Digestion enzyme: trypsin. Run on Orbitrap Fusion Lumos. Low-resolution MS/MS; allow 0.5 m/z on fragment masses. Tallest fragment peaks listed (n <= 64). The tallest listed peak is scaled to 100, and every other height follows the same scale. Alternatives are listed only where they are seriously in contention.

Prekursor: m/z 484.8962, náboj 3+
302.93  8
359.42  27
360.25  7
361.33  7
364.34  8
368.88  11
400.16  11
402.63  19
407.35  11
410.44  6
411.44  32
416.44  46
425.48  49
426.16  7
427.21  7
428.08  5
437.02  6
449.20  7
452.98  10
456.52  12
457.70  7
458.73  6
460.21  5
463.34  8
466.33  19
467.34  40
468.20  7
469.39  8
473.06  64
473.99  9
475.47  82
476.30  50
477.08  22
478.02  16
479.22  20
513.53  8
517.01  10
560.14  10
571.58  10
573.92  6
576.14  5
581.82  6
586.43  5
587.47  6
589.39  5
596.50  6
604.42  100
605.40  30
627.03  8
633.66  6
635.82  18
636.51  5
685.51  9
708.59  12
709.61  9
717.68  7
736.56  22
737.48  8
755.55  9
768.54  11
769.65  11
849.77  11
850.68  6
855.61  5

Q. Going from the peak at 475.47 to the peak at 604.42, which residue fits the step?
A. Spacing 128.95 -> glutamate (E), residue mass 129.04.

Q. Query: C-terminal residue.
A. Arginine (R)

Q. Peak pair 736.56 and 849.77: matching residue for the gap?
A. Here the gap is 113.21, a match for leucine or isoleucine (L/I) with its residue mass of 113.08.

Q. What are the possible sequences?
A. FKDEDTLENWR, probability 95%

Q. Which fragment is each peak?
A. 359.42 -> y5(2+) | 368.88 -> b6(2+) | 416.44 -> b7-H2O(2+) | 425.48 -> b7(2+) | 467.34 -> y7(2+) | 475.47 -> y3 | 479.22 -> prec-H2O(3+) | 586.43 -> y4-H2O | 587.47 -> y4-NH3 | 604.42 -> y4 | 605.40 -> y4 isotope | 717.68 -> y5 | 736.56 -> b6 | 737.48 -> b6 isotope | 849.77 -> b7 | 850.68 -> b7 isotope

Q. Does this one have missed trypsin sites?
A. The enzyme failed to cut after K2, giving a count of 1.

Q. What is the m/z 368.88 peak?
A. At m/z 368.88 the ion is b6(2+), which denotes the first 6 residues (FKDEDT), charge 2+.

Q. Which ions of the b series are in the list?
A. b6 and b7.

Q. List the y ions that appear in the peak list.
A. y3, y4, y5 and y7.